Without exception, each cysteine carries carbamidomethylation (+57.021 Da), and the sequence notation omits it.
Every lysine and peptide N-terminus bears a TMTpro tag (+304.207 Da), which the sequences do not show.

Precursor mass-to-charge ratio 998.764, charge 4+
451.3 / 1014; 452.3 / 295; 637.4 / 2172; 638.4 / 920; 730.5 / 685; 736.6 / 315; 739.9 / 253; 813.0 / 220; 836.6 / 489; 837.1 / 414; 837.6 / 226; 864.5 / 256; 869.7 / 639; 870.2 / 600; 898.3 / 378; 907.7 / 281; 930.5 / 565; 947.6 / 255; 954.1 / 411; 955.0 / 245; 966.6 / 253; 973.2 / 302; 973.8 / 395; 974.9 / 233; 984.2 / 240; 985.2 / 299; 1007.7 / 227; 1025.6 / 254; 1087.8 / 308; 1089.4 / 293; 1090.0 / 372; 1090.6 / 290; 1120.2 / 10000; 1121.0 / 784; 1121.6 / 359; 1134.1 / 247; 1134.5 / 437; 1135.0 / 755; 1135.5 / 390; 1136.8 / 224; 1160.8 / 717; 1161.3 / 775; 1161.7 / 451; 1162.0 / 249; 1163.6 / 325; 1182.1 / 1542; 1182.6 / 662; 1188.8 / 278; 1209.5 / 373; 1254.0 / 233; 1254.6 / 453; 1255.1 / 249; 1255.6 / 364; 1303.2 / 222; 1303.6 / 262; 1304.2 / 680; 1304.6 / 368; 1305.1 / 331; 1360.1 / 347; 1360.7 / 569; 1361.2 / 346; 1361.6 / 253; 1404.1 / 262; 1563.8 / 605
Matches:
#1 DSACCPLLEQPNIVHDLPAAVLSYCQVWK, very likely
PTMs: only the fixed ones | Elemental formula: C165[13C]14H281N41[15N]4O51S3 | Backbone bonds with an ion: 8 of 28 | Taxon: Homo sapiens | Neutral mass: 3991.027 Da
Annotation: y2+ (637.4), y1+ (451.3), y2+ M+1 (638.4), b18++ (1182.6), b5+ (898.3), y3+ (736.6), y1+ M+1 (452.3), y4+ (864.5), b17++ (1134.1), b21++ (1303.2)

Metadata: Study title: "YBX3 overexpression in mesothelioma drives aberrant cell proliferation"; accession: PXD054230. Organism: Homo sapiens. OOPS (AGPC phase partition) interfaces and inputs solubilised in RapiGest, reduced, alkylated, trypsin digested, TMTpro labelled, high-pH reverse-phase fractionated; nano-LC C18 on Orbitrap Eclipse, DDA with TMT MS2/MS3. The sample: material: cultured cells; mixed conditions: mesothelioma patient-derived cell lines 7T, 8T, 13T and healthy primary control cells. Cleaved with trypsin. Peptide fragmentation: CID. The fragment scans are low resolution (about ±0.5 m/z).